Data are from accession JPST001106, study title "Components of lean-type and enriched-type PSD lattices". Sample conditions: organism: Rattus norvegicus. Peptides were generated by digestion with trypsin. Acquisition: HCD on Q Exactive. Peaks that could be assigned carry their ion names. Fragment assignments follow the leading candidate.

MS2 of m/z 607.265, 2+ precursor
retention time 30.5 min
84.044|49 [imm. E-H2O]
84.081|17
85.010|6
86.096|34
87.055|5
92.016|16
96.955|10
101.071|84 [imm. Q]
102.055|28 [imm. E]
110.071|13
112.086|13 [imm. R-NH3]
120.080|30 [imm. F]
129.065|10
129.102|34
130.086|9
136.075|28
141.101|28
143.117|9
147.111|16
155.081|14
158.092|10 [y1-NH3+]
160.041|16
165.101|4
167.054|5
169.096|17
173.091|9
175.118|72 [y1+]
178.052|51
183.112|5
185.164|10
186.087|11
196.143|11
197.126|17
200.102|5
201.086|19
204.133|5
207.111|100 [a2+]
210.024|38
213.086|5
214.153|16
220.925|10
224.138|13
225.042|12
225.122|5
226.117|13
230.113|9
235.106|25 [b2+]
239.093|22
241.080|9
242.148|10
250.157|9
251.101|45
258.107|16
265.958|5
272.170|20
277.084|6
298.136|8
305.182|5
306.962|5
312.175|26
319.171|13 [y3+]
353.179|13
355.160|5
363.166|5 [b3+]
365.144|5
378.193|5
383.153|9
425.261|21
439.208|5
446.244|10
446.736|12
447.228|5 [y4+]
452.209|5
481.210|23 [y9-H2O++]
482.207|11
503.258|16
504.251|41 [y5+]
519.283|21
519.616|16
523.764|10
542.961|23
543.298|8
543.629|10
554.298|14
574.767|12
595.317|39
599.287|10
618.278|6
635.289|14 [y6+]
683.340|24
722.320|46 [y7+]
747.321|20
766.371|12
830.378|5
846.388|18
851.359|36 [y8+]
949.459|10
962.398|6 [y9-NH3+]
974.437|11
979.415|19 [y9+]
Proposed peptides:
1. SFQESMGQGSR - firm
Elemental formula: C48H76N16O19S; Calculated mass: 1212.5193 Da; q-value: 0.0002; Measured neutral mass: 1212.515 Da; Order not shown by the fragments: S1-F2, G9-S10